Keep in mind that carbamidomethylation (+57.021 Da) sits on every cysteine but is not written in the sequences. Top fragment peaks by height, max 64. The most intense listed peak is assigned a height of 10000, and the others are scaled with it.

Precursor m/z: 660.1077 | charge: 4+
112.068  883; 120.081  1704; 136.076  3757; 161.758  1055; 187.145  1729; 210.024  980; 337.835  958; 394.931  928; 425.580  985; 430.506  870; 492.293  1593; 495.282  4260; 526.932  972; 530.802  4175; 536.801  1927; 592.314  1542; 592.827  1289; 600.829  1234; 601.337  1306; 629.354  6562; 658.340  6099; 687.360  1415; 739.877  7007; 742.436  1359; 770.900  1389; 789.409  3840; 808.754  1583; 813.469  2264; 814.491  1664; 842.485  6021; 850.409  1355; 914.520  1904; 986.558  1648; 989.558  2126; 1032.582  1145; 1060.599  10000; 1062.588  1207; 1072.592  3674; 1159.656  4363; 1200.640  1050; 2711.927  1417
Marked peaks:
1060.599,b9
739.877,y13(2+)
629.354,y5
658.340,y12(2+)
842.485,b7
1159.656,b10
495.282,b8(2+)
530.802,b9(2+)
789.409,y14(2+)
136.076,imm(Y)
1072.592,y10
813.469,y7
989.558,b8
536.801,y10(2+)
914.520,y8
187.145,a2
120.081,imm(F)
814.491,a7
492.293,y4
592.314,y11-NH3(2+)
742.436,y6
600.829,y11(2+)
1200.640,y11
ID: TLNRPFLFAVYDQSATALHFLGR - very high
Chemical formula: C123H185N33O32; Calculated mass: 2636.3863 Da; Mass error: +5.8 ppm; Share of listed intensity explained: 79%; Bonds covered: 12 of 22; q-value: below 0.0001; Termini: one end was not made by the enzyme; Residues the ladder does not order: T1-L7, S14-A15, F20-R23

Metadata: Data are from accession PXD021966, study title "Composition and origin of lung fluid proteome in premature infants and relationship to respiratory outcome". Sample source (organism): Homo sapiens. Sample details: material: tracheal aspirate; clinical group: intubated premature infant with lung injury. Cleaved with trypsin. Instrument: Q Exactive; fragmentation: HCD.